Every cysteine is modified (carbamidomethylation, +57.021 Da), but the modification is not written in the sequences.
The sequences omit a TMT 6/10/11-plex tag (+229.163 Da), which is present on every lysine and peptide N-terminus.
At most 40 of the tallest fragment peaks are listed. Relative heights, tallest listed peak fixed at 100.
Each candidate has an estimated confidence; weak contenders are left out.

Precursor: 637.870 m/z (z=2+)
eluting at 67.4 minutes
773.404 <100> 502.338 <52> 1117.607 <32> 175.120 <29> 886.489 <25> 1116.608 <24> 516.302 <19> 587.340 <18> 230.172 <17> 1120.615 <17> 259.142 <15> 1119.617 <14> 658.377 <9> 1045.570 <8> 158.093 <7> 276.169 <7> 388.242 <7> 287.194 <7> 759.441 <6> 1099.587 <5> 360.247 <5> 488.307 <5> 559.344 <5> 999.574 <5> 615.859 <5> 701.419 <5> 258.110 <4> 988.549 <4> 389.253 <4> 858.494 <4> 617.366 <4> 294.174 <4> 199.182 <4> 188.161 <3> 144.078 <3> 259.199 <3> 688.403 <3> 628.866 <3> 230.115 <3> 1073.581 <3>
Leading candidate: GTQAADLITR
Probability correct: 0.99
Could also be: none
PTMs: only the fixed ones
Monoisotopic mass: 1273.7193 Da
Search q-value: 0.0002
From protein: Adenylate kinase (adk, B8G1Y7)
Neutral mass: 1273.725 Da
Fragment assignments: 773.404 b6, 502.338 y4, 175.120 y1, 886.489 b7, 516.302 b3, 587.340 b4, 230.172 tag ion, 259.142 y2-NH3, 658.377 b5, 158.093 y1-NH3, 276.169 y2, 388.242 b2, 287.194 b1, 759.441 y7, 360.247 a2, 488.307 a3, 559.344 a4, 999.574 b8, 258.110 int AAD, 988.549 y9, 389.253 y3, 858.494 a7, 617.366 y5, 259.199 a1, 688.403 y6, 628.866 p-H2O^2+, 230.115 int TQ

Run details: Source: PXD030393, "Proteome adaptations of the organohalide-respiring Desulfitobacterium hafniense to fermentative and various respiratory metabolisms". The specimen is from Desulfitobacterium hafniense DCB-2. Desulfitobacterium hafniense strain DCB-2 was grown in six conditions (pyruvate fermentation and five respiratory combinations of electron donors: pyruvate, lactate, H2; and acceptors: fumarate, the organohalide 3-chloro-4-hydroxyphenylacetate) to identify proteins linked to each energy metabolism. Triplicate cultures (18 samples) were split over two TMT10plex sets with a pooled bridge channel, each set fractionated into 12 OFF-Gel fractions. Sample conditions: strain: DCB-2; material: cells; extract: OFF-Gel peptide fraction; fraction: 07. The protease here was trypsin. MS instrument: Orbitrap Fusion Lumos | fragmentation: HCD.